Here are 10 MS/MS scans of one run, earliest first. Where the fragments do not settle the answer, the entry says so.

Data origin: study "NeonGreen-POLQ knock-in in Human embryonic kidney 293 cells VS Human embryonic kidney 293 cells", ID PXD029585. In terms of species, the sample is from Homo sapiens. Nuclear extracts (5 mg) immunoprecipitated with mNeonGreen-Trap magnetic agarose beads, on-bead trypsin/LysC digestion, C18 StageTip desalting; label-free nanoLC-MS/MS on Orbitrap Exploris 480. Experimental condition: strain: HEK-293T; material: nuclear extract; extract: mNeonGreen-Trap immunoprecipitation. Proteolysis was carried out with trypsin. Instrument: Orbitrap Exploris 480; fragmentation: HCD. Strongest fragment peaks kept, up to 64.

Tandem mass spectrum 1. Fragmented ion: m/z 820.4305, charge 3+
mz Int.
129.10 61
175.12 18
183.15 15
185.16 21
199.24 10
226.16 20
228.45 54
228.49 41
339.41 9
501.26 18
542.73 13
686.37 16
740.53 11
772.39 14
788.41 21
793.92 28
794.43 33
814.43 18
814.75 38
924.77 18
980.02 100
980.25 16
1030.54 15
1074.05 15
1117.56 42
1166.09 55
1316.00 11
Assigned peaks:
m/z 175.12: y1 +R
m/z 686.37: y6
m/z 793.92: y15^2
m/z 980.02: y19^2
m/z 1030.54: y20^2 +T
m/z 1074.05: y21^2 +S
m/z 1117.56: y22^2 +S
m/z 1166.09: y23^2 +P
m/z 226.16: b2 +KP
m/z 501.26: b5 +SST
m/z 772.39: b8 +PSS
m/z 814.43: parent-H2O^3
m/z 814.75: parent-NH3^3
m/z 794.43: y15^2+i
Best hit: KPSSTPSSTPGPSAQIIHPSNGRR 0.90
Elemental formula: C103H171N35O35

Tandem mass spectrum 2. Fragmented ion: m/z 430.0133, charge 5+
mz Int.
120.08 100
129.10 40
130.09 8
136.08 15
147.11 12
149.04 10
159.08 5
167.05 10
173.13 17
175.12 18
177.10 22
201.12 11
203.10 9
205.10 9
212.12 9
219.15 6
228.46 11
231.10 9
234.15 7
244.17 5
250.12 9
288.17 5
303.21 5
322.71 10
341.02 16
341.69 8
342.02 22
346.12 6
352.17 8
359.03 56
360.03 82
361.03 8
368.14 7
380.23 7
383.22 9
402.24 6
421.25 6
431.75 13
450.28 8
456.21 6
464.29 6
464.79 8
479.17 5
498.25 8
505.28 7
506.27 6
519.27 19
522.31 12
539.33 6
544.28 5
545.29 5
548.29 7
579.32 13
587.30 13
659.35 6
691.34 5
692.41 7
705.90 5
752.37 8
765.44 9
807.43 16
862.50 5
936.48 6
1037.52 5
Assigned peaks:
m/z 147.11: y1 +K
m/z 303.21: y2 +R
m/z 765.44: y6
m/z 383.22: y6^2
m/z 862.50: y7 +P
m/z 431.75: y7^2
m/z 288.17: y7^3
m/z 691.34: y11^2
m/z 205.10: b2 +FG
m/z 352.17: b3 +F
m/z 129.10: y1-H2O
m/z 130.09: y1-NH3
m/z 522.31: y4-NH3
m/z 659.35: y11-CH4SO^2
m/z 177.10: a2
m/z 120.08: F immonium
Best hit: FGFVDAQKEDM(ox)PPEHVRK 0.90
Elemental formula: C95H144N26O29S

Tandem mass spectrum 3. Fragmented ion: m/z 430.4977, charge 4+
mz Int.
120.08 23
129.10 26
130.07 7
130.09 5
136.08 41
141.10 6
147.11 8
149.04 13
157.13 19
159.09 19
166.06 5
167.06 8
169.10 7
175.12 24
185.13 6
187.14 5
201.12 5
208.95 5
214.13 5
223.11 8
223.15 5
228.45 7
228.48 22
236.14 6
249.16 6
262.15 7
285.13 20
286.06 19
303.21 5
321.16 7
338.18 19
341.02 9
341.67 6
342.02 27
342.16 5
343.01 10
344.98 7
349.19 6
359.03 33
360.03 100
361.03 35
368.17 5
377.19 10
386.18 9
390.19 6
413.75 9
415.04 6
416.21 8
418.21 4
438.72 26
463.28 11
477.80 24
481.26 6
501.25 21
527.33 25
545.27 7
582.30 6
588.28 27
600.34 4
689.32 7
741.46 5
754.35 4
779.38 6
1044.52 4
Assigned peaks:
m/z 147.11: y1 +K
m/z 303.21: y2 +R
m/z 741.46: y6
m/z 477.80: y8^2 +GR
m/z 527.33: y9^2 +V
m/z 129.10: y1-H2O
m/z 130.09: y1-NH3
m/z 136.08: Y immonium
m/z 159.09: W immonium
Best hit: KTYSWVGRPLLDRK 0.90
Elemental formula: C79H127N23O20
Probably mixed in: FHTITTSYYR (3+), giving y1 175.12, b2 285.13, y2 338.18, b3 386.18, y3 501.25, y4 588.28, y5 689.32

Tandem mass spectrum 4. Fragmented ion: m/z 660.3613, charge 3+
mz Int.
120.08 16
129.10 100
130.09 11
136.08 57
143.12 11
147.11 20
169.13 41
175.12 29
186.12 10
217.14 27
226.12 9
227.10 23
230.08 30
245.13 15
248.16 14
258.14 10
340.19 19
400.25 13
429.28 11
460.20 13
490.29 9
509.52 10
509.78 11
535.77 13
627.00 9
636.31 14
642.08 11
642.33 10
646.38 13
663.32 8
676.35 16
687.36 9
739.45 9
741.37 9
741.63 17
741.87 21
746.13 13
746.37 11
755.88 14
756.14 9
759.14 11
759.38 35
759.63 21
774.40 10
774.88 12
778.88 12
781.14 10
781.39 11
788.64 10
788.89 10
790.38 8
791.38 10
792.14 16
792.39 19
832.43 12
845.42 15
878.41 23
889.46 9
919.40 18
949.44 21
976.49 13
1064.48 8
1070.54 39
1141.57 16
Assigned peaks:
m/z 147.11: y1 +K
m/z 687.36: y6
m/z 845.42: y8 +SA
m/z 1070.54: y10 +PQ
m/z 535.77: y10^2
m/z 1141.57: y11 +A
m/z 400.25: b4
m/z 129.10: y1-H2O
m/z 130.09: y1-NH3
m/z 741.37: y7-NH3
m/z 832.43: y16-NH3^2
m/z 143.12: a2
m/z 120.08: F immonium
Best hit: GIKTPEIVAPQSAHAAFNK 0.90
Elemental formula: C89H143N25O26
Probably mixed in: YM(ox)LTHQELASDGEIETK (3+), giving y2 248.16, y6 676.35, y7 791.38, y8 878.41, y9 949.44

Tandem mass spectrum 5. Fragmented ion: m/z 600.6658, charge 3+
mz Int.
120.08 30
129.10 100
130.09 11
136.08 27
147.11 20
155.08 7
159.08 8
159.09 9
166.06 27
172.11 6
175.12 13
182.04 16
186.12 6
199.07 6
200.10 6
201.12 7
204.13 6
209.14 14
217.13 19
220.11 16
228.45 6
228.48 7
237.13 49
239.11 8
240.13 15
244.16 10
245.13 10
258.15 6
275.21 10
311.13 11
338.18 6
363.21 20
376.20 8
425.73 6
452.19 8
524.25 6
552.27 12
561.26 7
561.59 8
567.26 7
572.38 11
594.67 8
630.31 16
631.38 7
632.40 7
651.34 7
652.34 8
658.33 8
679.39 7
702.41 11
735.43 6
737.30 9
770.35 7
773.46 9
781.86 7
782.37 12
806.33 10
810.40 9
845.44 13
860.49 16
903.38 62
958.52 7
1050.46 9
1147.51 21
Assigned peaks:
m/z 147.11: y1 +K
m/z 275.21: y2 +K
m/z 631.38: y5 +LQD
m/z 702.41: y6 +A
m/z 773.46: y7 +A
m/z 860.49: y8 +S
m/z 200.10: b2 +QA
m/z 129.10: y1-H2O
m/z 130.09: y1-NH3
m/z 311.13: b3-NH3
m/z 552.27: b5-H2O
m/z 810.40: b7-NH3
m/z 172.11: a2
m/z 594.67: parent-H2O^3
Best hit: QAQLEKELSAALQDKK 0.90
Elemental formula: C77H134N22O27

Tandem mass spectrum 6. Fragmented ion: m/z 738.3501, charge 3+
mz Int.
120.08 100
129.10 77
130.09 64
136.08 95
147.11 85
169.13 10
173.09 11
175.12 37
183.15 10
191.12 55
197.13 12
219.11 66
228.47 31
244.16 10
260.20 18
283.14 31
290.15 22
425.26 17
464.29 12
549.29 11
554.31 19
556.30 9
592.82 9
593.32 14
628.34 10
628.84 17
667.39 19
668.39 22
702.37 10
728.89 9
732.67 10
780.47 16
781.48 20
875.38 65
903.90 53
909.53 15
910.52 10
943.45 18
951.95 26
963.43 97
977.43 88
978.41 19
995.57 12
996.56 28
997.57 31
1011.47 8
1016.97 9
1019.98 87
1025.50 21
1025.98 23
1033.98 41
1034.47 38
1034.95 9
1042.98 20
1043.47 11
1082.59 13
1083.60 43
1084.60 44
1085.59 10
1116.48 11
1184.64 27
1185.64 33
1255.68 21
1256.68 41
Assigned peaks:
m/z 147.11: y1 +K
m/z 260.20: y2 +L
m/z 464.29: y4 +GF
m/z 549.29: y9^2
m/z 951.95: y15^2
m/z 1025.50: y16^2 +F
m/z 1116.48: b8
m/z 875.38: b13^2
m/z 903.90: b14^2 +G
m/z 977.43: b15^2 +F
m/z 1033.98: b16^2 +L
m/z 129.10: y1-H2O
m/z 130.09: y1-NH3
m/z 943.45: y15-NH3^2
m/z 1016.97: y16-NH3^2
m/z 283.14: a2
m/z 732.67: parent-NH3^3
m/z 120.08: F immonium
m/z 136.08: Y immonium
Best hit: YFNNERYEAQRYDGFLK 0.90
Elemental formula: C101H141N27O30
Probably mixed in: AFATSSQLIEHIR (2+), giving y1 175.12, b2 219.11, b3 290.15, y3 425.26, y4 554.31, y5 667.39, y8 995.57, y9 1082.59

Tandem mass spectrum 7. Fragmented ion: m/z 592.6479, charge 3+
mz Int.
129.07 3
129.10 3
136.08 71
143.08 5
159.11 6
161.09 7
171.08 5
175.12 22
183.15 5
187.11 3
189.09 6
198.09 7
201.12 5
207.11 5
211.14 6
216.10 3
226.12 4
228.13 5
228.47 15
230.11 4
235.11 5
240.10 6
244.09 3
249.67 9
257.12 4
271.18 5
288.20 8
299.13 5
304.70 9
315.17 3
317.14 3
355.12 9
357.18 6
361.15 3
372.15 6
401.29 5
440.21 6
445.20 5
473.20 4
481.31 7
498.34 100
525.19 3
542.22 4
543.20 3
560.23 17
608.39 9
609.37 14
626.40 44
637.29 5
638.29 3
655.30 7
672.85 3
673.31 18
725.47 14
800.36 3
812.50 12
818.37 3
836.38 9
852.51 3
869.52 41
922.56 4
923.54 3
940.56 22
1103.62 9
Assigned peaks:
m/z 175.12: y1 +R
m/z 288.20: y2 +L
m/z 401.29: y3 +I
m/z 498.34: y4 +P
m/z 249.67: y4^2
m/z 626.40: y5 +Q
m/z 725.47: y6 +V
m/z 812.50: y7 +S
m/z 869.52: y8 +G
m/z 940.56: y9 +A
m/z 1103.62: y10 +Y
m/z 189.09: b2 +ST
m/z 317.14: b3 +Q
m/z 445.20: b4 +Q
m/z 560.23: b5 +D
m/z 673.31: b6 +I
m/z 836.38: b7 +Y
m/z 271.18: y2-NH3
m/z 481.31: y4-NH3
m/z 609.37: y5-NH3
m/z 923.54: y9-NH3
m/z 171.08: b2-H2O
m/z 299.13: b3-H2O
m/z 542.22: b5-H2O
m/z 543.20: b5-NH3
m/z 655.30: b6-H2O
m/z 818.37: b7-H2O
m/z 161.09: a2
m/z 129.07: internal AG
m/z 159.11: internal SV-CO
m/z 183.15: internal PI-CO
m/z 187.11: internal SV
m/z 198.09: internal AGS-H2O
m/z 207.11: internal YA-CO
m/z 211.14: internal PI
m/z 216.10: internal AGS
m/z 226.12: internal QP
m/z 228.13: internal VQ
m/z 230.11: internal TQ
m/z 235.11: internal YA
m/z 244.09: internal QD
m/z 257.12: internal QQ
m/z 315.17: internal SVQ
m/z 357.18: internal QDI
m/z 473.20: internal TQQD
m/z 136.08: Y immonium
Best hit: STQQDIYAGSVQPILR 0.99
Elemental formula: C77H126N22O26

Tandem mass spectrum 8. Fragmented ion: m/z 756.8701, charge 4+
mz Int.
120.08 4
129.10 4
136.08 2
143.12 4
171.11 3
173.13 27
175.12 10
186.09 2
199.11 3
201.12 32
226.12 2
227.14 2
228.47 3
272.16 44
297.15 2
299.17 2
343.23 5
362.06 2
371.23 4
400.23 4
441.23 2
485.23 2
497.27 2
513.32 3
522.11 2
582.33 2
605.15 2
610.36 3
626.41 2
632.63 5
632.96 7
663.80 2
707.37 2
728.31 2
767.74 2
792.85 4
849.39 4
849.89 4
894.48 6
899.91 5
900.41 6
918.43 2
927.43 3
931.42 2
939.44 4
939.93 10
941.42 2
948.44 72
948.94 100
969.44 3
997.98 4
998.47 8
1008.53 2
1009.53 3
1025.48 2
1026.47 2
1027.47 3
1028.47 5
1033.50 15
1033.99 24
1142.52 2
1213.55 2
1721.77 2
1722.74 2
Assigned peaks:
m/z 175.12: y1 +R
m/z 400.23: y3 +PQ
m/z 513.32: y4 +L
m/z 894.48: y15^2
m/z 767.74: y19^3
m/z 927.43: b17-H2O^2
m/z 120.08: F immonium
Best hit: CAMCDTVFTHKPLLSSHFDQHLLPQR 0.60 or none of these 0.40

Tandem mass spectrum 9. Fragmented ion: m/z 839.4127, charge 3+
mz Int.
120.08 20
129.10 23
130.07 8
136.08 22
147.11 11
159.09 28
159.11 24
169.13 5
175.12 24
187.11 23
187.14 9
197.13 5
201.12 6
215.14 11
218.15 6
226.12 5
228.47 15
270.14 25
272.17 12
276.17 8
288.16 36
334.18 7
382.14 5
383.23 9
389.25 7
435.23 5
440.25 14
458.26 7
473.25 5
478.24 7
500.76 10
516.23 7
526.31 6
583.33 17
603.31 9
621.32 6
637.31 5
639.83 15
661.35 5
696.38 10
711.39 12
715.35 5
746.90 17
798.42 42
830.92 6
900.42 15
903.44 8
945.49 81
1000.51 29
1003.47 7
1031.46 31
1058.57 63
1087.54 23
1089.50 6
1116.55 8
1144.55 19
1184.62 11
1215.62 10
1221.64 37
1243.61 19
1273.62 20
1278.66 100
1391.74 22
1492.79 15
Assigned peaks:
m/z 147.11: y1 +K
m/z 218.15: y2 +A
m/z 661.35: y6
m/z 903.44: y8 +NQ
m/z 1000.51: y9 +P
m/z 500.76: y9^2
m/z 1087.54: y10 +S
m/z 1273.62: y11 +W
m/z 637.31: y11^2
m/z 900.42: b8
m/z 1031.46: b9 +M
m/z 516.23: b9^2
m/z 1144.55: b10 +L
m/z 1243.61: b11 +V
m/z 715.35: b12^2 +W
m/z 129.10: y1-H2O
m/z 201.12: y2-NH3
m/z 1116.55: a10
m/z 1215.62: a11
m/z 159.09: W immonium
Best hit: SQERDNLGMLVWSPNQNLSEAK 0.90
Elemental formula: C106H170N32O37S
Probably mixed in: SVTLGYLFSQGHLTR (2+), giving y1 175.12, b2 187.11, y2 276.17, b3 288.16, y3 389.25, b5 458.26, y4 526.31, y5 583.33, b6 621.32, y6 711.39, y7 798.42, y8 945.49, y9 1058.57, y10 1221.64, y11 1278.66, y12 1391.74, y13 1492.79

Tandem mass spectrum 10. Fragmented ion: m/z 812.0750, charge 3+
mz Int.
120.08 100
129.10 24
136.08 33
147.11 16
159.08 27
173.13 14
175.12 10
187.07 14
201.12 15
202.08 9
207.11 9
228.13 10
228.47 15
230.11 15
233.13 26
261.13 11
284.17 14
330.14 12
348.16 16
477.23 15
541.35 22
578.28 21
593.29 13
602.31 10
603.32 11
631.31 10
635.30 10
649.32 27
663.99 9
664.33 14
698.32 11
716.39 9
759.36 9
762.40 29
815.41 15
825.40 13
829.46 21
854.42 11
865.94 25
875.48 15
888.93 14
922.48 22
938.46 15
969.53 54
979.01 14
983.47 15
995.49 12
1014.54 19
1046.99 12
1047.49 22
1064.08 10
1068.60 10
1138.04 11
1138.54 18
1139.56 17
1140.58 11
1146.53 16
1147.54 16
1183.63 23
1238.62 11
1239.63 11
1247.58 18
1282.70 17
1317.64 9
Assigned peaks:
m/z 147.11: y1 +K
m/z 854.42: y7
m/z 983.47: y8 +E
m/z 1146.53: y9 +Y
m/z 1247.58: y10 +T
m/z 201.12: b2 +TV
m/z 348.16: b3 +M(ox)
m/z 603.32: b6 +IAA
m/z 716.39: b7 +I
m/z 129.10: y1-H2O
m/z 330.14: b3-H2O
m/z 173.13: a2
m/z 136.08: Y immonium
Best hit: TVM(ox)IAAISPSSLTYEDTYNTLK 0.90
Elemental formula: C107H172N24O38S
Probably mixed in: SNTTSKPSHLVDAHTAEVNCLSFNPYSEFILATGSADK (5+), giving b2 202.08, y5 477.23, y6 578.28, y7 649.32, y8 762.40, y9 875.48, y12 1238.62